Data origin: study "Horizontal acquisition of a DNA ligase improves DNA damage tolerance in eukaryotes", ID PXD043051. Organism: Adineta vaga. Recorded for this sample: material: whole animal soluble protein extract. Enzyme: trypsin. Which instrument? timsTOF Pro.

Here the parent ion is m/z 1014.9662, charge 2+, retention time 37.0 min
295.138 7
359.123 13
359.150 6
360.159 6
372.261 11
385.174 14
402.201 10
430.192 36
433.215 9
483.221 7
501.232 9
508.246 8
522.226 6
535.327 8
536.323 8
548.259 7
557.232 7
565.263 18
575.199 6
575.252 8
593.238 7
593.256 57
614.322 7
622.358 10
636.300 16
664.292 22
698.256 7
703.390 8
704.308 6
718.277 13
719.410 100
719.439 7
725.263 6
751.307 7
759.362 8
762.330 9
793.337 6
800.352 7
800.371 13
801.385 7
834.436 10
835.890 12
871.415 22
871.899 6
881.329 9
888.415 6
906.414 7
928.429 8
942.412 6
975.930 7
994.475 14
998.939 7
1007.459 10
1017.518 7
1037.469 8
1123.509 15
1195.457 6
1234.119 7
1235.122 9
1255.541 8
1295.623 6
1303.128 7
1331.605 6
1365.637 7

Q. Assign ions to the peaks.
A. 372.261 [y3], 535.327 [y4], 622.358 [y5], 719.410 [y6], 834.436 [y7], 994.475 [y8], 1123.509 [y9], 1365.637 [y11], 800.371 [y13²⁺], 835.890 [y14²⁺], 871.415 [y15²⁺], 359.150 [b4], 430.192 [b5], 593.256 [b6], 664.292 [b7], 906.414 [b9], 575.252 [b6-H2O], 759.362 [b8-H2O], 888.415 [b9-H2O], 402.201 [a5], 565.263 [a6], 636.300 [a7]

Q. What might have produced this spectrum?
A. ASEAAYALEEC[+57.0215]DPSYKPK, probability 0.99

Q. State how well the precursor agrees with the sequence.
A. Referenced to the computed m/z of 1014.9646, the error is +1.6 ppm.